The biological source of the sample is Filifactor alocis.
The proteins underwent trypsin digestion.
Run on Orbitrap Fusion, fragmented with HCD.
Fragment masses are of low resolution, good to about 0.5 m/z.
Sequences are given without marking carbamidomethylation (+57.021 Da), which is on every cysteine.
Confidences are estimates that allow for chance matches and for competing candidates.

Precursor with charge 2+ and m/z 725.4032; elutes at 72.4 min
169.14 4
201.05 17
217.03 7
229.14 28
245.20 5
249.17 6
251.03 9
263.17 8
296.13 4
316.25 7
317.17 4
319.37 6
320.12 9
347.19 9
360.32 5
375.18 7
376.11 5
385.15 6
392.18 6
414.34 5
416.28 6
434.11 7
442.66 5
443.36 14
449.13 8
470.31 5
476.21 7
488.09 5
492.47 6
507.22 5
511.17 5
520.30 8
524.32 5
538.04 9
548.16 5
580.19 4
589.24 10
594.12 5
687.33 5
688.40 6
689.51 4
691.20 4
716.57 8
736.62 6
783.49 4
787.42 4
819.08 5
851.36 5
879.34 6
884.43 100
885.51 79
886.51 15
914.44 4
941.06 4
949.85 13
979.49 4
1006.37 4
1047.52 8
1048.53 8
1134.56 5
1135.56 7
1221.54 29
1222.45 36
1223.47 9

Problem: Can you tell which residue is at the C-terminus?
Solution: Arginine, symbol R.

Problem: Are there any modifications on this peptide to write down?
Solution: No, none.

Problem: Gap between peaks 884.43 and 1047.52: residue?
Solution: Observed 163.09, residue mass 163.06, matched to tyrosine (Y).

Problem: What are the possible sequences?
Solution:
1) VESSYPVVLTISR (prob. 99%)

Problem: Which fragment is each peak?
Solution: 201.05 a2, 229.14 b2, 442.66 y8^2, 476.21 y4, 524.32 y9^2, 538.04 a5, 548.16 b5-H2O, 589.24 y5, 688.40 y6, 787.42 y7, 884.43 y8, 1047.52 y9, 1134.56 y10, 1221.54 y11

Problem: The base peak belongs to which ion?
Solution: The peak at m/z 884.43 is assigned to y8, which represents the last 8 residues (PVVLTISR), charge 1+.

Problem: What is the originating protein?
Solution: Electron transfer flavoprotein small subunit (HMPREF0389_01597, D6GU07), residues 167 to 179.

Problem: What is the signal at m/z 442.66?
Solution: That's y8^2 at m/z 442.66, in other words the last 8 residues (PVVLTISR), charge 2+.